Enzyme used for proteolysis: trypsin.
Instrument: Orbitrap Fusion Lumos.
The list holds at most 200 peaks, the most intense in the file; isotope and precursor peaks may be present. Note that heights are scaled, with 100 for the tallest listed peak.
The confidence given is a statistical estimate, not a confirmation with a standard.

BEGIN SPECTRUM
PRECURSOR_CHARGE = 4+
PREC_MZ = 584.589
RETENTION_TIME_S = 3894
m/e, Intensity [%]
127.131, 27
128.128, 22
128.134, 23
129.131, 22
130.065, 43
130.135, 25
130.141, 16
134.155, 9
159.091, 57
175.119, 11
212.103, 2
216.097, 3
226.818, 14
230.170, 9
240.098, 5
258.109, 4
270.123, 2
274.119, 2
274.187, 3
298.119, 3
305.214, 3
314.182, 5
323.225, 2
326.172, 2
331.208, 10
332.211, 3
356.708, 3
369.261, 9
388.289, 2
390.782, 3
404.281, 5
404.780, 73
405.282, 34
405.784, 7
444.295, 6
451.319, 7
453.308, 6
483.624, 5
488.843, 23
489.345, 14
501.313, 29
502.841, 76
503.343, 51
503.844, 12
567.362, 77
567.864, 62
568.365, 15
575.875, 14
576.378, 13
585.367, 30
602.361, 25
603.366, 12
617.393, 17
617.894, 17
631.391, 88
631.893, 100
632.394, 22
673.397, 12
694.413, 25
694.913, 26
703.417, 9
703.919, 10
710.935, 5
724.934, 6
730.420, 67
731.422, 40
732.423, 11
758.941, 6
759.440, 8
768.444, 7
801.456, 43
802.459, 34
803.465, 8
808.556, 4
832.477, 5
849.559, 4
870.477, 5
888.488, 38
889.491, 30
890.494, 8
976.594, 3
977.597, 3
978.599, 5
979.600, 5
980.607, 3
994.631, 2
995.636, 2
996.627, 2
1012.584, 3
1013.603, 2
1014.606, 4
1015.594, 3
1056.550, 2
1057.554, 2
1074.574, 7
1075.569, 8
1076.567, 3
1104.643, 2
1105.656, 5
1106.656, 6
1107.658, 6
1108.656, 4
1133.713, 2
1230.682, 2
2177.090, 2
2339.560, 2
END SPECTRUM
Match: (+304.21)-K(+304.21)APVEQWSAGATGLGVR
Estimated probability: 0.99
Alternative assignments: none close
Elemental formula: C92[13C]14H173N25[15N]4O29; Monoisotopic mass: 2334.3305 Da; Bonds covered: 16 of 16; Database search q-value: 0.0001; Neutral mass: 2334.327 Da
Fragment ions: 631.893 b6^2 13C, 631.391 b6^2, 567.362 b5^2, 502.841 b4^2, 404.780 b2^2, 730.420 y8, 567.864 b5^2 13C, 159.091 immonium W, 503.343 b4^2 13C, 801.456 y9, 731.422 y8 13C, 888.488 y10, 405.282 b2^2 13C, 802.459 y9 13C, 889.491 y10 13C, 501.313 y5, 127.131 tag reporter, 602.361 y6, 130.135 tag reporter, 128.134 tag reporter, 632.394 b6^2 13C2, 129.131 tag reporter, 128.128 tag reporter, 130.141 tag reporter, 568.365 b5^2 13C2, 503.844 b4^2 13C2, 603.366 y6 13C, 673.397 y7, 175.119 y1, 732.423 y8 13C2, 331.208 y3, 369.261 b1^2, 134.155 tag reporter, 803.465 y9 13C2, 890.494 y10 13C2, 1075.569 y11 13C, 759.440 b8-NH3^2, 405.784 b2^2 13C2, 1074.574 y11, 453.308 b3^2, 758.941 b8-H2O^2, 444.295 y4, 314.182 y3-NH3, 870.477 y10-H2O, 240.098 internal-EQ-H2O, 808.556 b2, 258.109 internal-EQ, 216.097 internal-SAG, 305.214 tag ion, 332.211 y3 13C, 274.187 y2, 356.708 y8-H2O^2, 1076.567 y11 13C2, 1133.713 b5, 326.172 internal-PVE, 274.119 internal-WS, 1056.550 y11-H2O